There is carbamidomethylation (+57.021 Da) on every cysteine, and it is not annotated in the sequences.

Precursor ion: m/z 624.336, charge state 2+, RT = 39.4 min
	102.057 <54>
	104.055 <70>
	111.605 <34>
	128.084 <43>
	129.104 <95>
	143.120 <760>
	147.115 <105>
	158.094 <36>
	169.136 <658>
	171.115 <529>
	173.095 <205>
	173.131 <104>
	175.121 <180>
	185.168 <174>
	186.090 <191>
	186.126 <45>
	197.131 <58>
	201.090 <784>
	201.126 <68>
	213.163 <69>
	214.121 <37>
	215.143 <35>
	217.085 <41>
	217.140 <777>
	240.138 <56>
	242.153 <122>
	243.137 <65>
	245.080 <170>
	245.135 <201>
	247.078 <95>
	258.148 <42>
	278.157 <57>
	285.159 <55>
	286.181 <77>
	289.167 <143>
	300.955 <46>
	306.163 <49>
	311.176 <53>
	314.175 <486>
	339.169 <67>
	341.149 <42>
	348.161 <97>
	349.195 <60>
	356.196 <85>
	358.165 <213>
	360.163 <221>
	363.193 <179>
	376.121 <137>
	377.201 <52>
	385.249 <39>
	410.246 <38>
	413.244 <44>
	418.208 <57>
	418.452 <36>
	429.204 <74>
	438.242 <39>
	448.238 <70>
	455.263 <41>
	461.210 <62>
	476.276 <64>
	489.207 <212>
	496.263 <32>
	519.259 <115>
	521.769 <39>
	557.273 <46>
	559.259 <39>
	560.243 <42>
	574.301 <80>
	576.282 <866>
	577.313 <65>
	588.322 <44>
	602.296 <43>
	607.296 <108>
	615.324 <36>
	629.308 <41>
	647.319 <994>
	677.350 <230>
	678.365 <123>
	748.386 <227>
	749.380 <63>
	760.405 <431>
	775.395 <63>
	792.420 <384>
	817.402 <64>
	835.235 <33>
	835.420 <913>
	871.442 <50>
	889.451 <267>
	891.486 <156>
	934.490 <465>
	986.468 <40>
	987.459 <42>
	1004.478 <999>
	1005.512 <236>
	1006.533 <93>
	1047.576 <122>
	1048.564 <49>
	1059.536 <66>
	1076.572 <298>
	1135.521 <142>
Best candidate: AEIVSATQAAMR
Estimated confidence: 0.99
Modified residues: none; Theoretical neutral mass: 1246.6340 Da; Intensity explained: 25%; Cleavages seen: 9 of 11; Precursor neutral mass: 1246.657 Da
Assignments: y8 835.42, b2 201.09, b3 314.18, y9 934.49, y6 677.35, y7 748.39, a2 173.10, y1 175.12, y10 1047.58, a3 286.18, immonium M 104.06, y4 448.24, y8-H2O 817.40, int. VSA-H2O 240.14, immonium E 102.06, y3 377.20, y2 306.16, b4 413.24, int. VSA 258.15, a4 385.25, y1-NH3 158.09, precursor-H2O++ 615.32
Probable co-eluting peptide: LMDELAGTENR (2+, m/z 624.81): b2 245.14, y2 289.17, b3 360.16, y3 418.21, b4 489.21, y4 519.26, y5 576.28, b5 602.30, y6 647.32, y7 760.41, y8 889.45, y9 1004.48, y10 1135.52

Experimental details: Conditions of this sample: material: bacterial cells; medium: meat simulation medium; time: exponential growth phase. The digestion used trypsin. Recorded with HCD fragmentation (instrument: Q Exactive HF-X).